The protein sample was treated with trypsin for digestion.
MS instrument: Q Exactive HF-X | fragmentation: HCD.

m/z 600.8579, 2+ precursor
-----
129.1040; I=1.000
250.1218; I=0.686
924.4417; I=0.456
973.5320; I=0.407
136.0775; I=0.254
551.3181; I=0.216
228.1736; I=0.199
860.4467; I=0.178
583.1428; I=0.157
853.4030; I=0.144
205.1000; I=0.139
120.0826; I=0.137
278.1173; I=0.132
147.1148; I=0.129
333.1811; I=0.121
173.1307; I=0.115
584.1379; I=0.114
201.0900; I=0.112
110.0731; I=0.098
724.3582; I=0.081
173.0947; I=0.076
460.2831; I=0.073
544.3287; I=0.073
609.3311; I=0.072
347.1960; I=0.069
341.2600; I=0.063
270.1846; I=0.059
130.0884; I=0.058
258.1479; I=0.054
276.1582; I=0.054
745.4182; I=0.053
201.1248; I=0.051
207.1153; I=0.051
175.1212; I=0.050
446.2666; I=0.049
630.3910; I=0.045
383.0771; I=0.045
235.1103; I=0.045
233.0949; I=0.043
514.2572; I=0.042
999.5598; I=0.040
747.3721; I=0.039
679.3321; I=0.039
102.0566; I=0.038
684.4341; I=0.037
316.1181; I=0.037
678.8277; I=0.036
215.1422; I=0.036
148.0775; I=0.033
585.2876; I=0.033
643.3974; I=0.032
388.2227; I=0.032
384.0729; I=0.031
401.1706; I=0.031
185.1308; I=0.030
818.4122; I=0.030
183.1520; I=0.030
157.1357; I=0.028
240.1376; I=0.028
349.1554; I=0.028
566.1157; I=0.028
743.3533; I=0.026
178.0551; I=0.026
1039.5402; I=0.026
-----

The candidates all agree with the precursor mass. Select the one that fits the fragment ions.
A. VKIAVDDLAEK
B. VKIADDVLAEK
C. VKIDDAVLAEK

C
Matching b and y ions: 9 for A, 9 for B and 11 for C.

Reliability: fairly high
Fragment assignments: 102.0566 = E immonium | 129.1040 = y1-H2O | 130.0884 = y1-NH3 | 147.1148 = y1 | 228.1736 = b2 | 258.1479 = y2-H2O | 276.1582 = y2 | 341.2600 = b3 | 347.1960 = y3 | 401.1706 = internal-DDAV | 460.2831 = y4 | 551.3181 = y10^2 | 630.3910 = y6 | 745.4182 = y7 | 860.4467 = y8 | 973.5320 = y9